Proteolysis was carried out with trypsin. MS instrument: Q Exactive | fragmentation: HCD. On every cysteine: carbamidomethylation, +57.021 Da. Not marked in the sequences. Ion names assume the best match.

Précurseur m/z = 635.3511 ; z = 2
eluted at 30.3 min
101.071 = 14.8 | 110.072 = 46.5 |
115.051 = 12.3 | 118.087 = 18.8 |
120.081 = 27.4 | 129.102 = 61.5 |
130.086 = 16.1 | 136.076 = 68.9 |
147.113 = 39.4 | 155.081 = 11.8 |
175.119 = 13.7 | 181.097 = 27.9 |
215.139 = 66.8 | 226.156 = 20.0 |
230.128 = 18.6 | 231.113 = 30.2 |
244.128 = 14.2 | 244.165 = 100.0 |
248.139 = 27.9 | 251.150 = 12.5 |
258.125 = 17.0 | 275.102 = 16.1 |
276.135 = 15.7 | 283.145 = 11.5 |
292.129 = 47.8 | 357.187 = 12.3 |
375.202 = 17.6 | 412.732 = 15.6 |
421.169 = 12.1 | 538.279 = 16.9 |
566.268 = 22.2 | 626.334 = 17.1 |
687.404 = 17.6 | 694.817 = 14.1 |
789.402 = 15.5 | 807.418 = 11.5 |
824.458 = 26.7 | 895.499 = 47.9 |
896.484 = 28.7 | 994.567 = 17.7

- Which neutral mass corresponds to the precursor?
  It comes to 1268.688 Da, via (m/z − 1.00728) × 2.

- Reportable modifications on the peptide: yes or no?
  No, none.

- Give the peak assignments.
  y1+ +K: 147.113
y2+ +P: 244.165
y6+: 687.404
y7+ +H: 824.458
y8+ +A: 895.499
y9+ +V: 994.567
b2+ +QF: 276.135
b3+ +V: 375.202
y1-H2O+: 129.102
y1-NH3+: 130.086
y2-H2O+: 226.156
b2-H2O+: 258.125
b3-H2O+: 357.187
b5-NH3+: 566.268
b5-H2O++: 283.145
b7-NH3+: 807.418
a1+: 101.071
a2+: 248.139
internal-HL: 251.150
immonium H: 110.072
immonium F: 120.081

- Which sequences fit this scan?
  QFVAHLQTTPK
How sure: secure, 99%

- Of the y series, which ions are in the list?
  y1, y2, y6, y7, y8 and y9.

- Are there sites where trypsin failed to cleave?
  Zero.

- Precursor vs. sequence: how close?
  -0.1 ppm, based on a calculated m/z of 635.3511.

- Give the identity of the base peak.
  m/z: 244.165 | Ion: y2+ | Description: the last 2 residues (PK), charge 1+